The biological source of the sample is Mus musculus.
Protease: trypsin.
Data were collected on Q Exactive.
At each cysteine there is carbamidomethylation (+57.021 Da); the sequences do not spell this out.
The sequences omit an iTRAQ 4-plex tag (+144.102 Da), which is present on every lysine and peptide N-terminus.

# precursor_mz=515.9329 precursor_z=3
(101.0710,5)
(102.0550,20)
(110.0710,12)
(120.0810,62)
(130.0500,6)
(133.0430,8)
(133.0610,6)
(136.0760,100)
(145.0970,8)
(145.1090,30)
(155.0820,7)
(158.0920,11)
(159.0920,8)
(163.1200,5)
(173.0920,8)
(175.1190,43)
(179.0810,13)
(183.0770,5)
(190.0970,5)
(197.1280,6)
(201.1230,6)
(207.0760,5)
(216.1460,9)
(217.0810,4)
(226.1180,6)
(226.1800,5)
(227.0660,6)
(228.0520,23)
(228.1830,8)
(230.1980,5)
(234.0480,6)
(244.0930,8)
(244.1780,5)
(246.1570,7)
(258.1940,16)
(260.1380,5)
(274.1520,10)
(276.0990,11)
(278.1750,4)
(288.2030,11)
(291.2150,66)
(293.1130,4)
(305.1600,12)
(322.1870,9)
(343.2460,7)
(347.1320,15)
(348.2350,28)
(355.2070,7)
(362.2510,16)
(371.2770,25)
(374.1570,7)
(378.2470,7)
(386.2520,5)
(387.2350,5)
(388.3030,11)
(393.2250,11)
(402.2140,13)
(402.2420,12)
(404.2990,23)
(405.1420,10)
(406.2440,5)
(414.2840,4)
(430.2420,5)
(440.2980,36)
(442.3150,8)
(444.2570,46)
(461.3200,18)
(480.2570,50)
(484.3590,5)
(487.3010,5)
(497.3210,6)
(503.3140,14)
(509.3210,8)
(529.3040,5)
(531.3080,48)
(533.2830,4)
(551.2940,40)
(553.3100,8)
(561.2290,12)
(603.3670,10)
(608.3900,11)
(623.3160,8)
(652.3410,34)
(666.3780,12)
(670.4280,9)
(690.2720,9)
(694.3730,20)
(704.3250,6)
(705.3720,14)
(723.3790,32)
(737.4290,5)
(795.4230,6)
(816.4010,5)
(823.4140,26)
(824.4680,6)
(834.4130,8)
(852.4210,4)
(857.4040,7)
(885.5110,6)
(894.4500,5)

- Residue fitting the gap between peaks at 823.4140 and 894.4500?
  It works out to 71.0360, which fits alanine (A) (residue mass 71.0371).

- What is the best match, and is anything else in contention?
  LLCYEATASAFR
Confidence: 99%
Other candidates: none

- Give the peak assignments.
  102.0550 is immonium E; 120.0810 is immonium F; 133.0430 is immonium C(cam); 136.0760 is immonium Y; 145.0970 is internal AT-CO; 145.1090 is cleaved tag; 155.0820 is internal AT-H2O; 158.0920 is y1-NH3; 173.0920 is internal AT; 175.1190 is y1; 230.1980 is a1; 258.1940 is b1; 293.1130 is internal YE; 305.1600 is y2-NH3; 322.1870 is y2; 371.2770 is b2; 393.2250 is y3; 480.2570 is y4; 503.3140 is a3; 531.3080 is b3; 533.2830 is y5-H2O; 551.2940 is y5; 652.3410 is y6; 666.3780 is a4; 694.3730 is b4; 705.3720 is y7-H2O; 723.3790 is y7; 795.4230 is a5; 823.4140 is b5; 834.4130 is y8-H2O; 852.4210 is y8; 894.4500 is b6